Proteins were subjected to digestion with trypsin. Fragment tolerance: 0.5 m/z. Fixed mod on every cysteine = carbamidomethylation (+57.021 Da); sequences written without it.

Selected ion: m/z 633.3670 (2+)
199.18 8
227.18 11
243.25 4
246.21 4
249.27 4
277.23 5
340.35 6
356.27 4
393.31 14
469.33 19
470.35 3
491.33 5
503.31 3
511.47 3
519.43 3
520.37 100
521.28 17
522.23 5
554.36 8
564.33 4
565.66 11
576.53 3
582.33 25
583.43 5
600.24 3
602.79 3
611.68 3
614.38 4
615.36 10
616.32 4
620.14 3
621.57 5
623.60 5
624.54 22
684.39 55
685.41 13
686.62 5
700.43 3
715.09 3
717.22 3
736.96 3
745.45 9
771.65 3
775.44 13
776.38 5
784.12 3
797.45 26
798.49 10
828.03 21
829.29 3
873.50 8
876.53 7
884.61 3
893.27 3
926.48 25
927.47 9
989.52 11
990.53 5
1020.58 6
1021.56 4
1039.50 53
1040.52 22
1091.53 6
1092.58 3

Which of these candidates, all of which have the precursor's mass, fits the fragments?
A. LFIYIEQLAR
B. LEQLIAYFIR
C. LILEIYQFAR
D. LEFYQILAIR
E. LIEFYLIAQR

Pick C, LILEIYQFAR. Matched b and y ion counts: 6 for A, 3 for B, 17 for C, 4 for D and 8 for E.

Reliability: 99%
Peak annotations:
  520.37 y8 2+
  684.39 y5
  1039.50 y8
  797.45 y6
  926.48 y7
  582.33 b5
  1040.52 y8 13C
  624.54 precursor-H2O 2+
  469.33 b4
  521.28 y4
  393.31 y3
  685.41 y5 13C
  227.18 b2
  798.49 y6 13C
  745.45 b6
  927.47 y7 13C
  873.50 b7
  199.18 a2
  554.36 a5
  340.35 b3
  1091.53 b9
  1020.58 b8
  583.43 b5 13C
  522.23 y4 13C
  246.21 y2
  564.33 b5-H2O
  470.35 b4 13C
  503.31 y4-H2O
  1092.58 b9 13C